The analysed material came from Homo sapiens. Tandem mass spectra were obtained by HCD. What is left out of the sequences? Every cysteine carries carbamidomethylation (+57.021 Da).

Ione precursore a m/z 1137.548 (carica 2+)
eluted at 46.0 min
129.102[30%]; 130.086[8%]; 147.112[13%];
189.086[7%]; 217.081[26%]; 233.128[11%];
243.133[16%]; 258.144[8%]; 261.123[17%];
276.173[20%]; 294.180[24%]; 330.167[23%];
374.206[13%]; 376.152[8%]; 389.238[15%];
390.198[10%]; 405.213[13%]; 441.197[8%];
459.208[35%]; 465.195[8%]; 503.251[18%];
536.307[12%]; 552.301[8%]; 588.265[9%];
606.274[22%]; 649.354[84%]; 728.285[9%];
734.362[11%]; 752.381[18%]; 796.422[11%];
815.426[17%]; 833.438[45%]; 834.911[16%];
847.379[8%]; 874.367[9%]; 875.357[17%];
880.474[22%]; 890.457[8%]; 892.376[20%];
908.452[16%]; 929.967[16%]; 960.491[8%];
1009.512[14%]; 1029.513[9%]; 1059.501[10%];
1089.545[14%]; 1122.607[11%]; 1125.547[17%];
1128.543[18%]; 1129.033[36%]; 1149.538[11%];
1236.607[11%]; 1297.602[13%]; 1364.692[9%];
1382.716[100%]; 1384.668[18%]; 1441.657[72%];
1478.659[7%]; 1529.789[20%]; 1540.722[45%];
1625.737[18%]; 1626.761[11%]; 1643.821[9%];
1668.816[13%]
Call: N(+0.98)VPFFKVGSGDTNNFPYLEK
Confidence in the match: good
Modifications: deamidation on N1; Molecular formula: C106H152N24O32; Share of listed intensity explained: 38%; Bonds covered: 11 of 19; Protein: N-acetylneuraminate-9-phosphate synthase (NANS, Q9NR45); Protein positions: 126-145; Taxon: Homo sapiens; Neutral mass: 2273.081 Da
Fragment assignments:
129.10 → y1-H2O
130.09 → y1-NH3
147.11 → y1
258.14 → y2-H2O
374.21 → int(PYL)
389.24 → y3
503.25 → int(PYLE)
552.30 → y4
649.35 → y5
796.42 → y6
834.91 → y15²⁺
908.45 → y16²⁺
1125.55 → y9
1128.54 → p-H2O²⁺
1129.03 → p-NH3²⁺
1297.60 → y11
1441.66 → y13
1540.72 → y14
1668.82 → y15